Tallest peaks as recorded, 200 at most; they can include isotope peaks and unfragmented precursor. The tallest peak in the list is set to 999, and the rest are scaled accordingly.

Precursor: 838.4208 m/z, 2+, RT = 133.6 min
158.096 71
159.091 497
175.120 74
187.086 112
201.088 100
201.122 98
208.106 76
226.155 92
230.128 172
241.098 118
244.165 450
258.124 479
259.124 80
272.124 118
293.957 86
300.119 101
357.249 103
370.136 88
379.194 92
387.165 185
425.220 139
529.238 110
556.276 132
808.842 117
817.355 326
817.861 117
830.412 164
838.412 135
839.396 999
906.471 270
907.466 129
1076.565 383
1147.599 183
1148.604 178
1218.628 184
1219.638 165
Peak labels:
159.091: W immonium
258.124: b2
244.165: y2
1076.565: y10
387.165: b3
1218.628: y12
1147.599: y11
1148.604: y11+i
230.128: a2
1219.638: y12+i
272.124: internal AEA
529.238: b5
357.249: y3
201.088: internal AE
226.155: y2-H2O
Candidate: WAEAAAGIMTTDTLPK
Match probability: 99%
Modifications: none; Calculated monoisotopic mass: 1674.8287 Da; Intensity explained: 49%; Bond coverage: 7 of 15; Source protein: Arginine biosynthesis bifunctional protein ArgJ (argJ, Q9HW04); Residues: 143-158; Taxon: Pseudomonas aeruginosa; Order not fixed by the main ion series: W1-A2, G7-T13, P15-K16

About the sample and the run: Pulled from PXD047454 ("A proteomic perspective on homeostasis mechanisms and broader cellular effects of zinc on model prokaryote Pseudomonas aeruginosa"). The sample analysed here came from Pseudomonas aeruginosa PAO1. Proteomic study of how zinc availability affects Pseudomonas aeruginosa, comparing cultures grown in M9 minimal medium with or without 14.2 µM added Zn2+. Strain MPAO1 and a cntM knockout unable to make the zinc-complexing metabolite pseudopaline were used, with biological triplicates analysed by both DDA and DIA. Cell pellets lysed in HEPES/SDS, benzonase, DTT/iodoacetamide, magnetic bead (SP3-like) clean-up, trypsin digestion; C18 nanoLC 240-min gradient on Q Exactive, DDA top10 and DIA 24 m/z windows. Conditions of this sample: material: cells; medium: M9 minimal medium; time: 16 h (mid-log phase). Peptides were produced with trypsin as the protease. Mass spectrometer used: Q Exactive.